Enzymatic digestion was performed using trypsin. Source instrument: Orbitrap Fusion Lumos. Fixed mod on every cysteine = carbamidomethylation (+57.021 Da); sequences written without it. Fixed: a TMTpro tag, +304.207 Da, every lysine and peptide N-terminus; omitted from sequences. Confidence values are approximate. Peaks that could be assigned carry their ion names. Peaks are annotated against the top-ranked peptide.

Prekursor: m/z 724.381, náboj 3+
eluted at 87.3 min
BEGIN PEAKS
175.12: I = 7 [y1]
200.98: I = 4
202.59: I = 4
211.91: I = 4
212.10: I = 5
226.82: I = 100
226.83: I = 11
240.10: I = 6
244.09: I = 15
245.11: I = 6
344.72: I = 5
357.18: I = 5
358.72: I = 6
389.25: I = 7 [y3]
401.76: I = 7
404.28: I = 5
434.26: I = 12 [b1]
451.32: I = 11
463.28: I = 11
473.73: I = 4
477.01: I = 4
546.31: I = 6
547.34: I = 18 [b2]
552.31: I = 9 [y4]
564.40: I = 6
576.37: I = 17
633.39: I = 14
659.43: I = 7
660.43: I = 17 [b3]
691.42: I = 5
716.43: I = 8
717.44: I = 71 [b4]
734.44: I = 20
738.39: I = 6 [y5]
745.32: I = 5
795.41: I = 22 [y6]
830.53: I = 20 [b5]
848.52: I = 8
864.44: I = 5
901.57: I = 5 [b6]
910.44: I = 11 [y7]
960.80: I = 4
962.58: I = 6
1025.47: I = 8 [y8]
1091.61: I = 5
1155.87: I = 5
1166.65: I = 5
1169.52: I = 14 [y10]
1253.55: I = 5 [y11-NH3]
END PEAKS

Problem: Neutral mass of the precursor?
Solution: Take the m/z, subtract 1.00728, multiply what remains by 3, and you get 2170.121 Da.

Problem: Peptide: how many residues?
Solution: Number of residues: 17.

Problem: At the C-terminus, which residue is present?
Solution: Arginine, R.

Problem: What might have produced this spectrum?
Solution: ELLGLATGSDN[Deamidated]GWYTLR (confidence 99%)

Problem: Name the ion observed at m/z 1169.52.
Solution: The peak at m/z 1169.52 is y10: the last 10 residues (GSDNGWYTLR), charge 1+.

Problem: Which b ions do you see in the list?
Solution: b1, b2, b3, b4, b5 and b6.

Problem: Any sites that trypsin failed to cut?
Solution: There are none.

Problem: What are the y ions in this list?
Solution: y1, y3, y4, y5, y6, y7, y8 and y10.